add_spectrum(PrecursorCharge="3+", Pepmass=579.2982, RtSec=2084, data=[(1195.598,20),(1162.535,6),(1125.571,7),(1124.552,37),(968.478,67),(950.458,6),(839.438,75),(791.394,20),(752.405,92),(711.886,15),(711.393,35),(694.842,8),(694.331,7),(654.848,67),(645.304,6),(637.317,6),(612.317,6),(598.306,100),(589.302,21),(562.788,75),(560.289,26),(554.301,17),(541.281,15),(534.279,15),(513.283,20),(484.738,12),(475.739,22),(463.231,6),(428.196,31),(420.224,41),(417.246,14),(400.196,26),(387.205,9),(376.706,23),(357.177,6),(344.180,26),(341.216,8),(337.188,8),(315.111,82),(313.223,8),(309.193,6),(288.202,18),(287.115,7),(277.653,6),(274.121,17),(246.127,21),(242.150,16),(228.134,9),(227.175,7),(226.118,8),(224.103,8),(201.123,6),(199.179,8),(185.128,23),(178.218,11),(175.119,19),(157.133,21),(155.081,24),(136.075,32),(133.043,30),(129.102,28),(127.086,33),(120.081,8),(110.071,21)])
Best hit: GPC(+57.02)LLAGVESPTHEIR
Confidence: 99%
Precursor error: +0.3 ppm | Bonds covered: 14 of 15 | Order not fixed by the main ion series: P11-T12
Annotation: {"110.071": "imm. H", "127.086": "a2", "133.043": "imm. C(cam)", "155.081": "b2", "157.133": "int(LA-CO)", "175.119": "y1", "185.128": "int(LA)", "199.179": "int(LL-CO)", "227.175": "int(LL)", "228.134": "int(AGV)", "242.150": "int(LAG)", "246.127": "int(C(+57.02)L-CO)", "274.121": "int(C(+57.02)L)", "277.653": "y4(2+)", "287.115": "a3", "288.202": "y2", "315.111": "b3", "341.216": "int(LAGV)", "357.177": "int(AGVE)", "376.706": "y6(2+)", "387.205": "int(C(+57.02)LL)", "400.196": "a4", "417.246": "y3", "420.224": "y7(2+)", "428.196": "b4", "475.739": "y8-H2O(2+)", "484.738": "y8(2+)", "513.283": "a5", "534.279": "y9(2+)", "541.281": "b5", "554.301": "y4", "560.289": "y15(3+)", "562.788": "y10(2+)", "589.302": "y11-H2O(2+)", "598.306": "y11(2+)", "612.317": "b6", "654.848": "y12(2+)", "711.393": "y13(2+)", "711.886": "y13(2+) iso1", "752.405": "y6", "791.394": "y14(2+)", "839.438": "y7", "950.458": "y8-H2O", "968.478": "y8", "1124.552": "y10", "1125.571": "y10 iso1", "1195.598": "y11"}

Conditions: The sample: run type: standard; material: synthetic tryptic peptide pool. Note that the data were acquired on Orbitrap Fusion ETD with HCD fragmentation. No biological sample was used; the peptides were synthesised.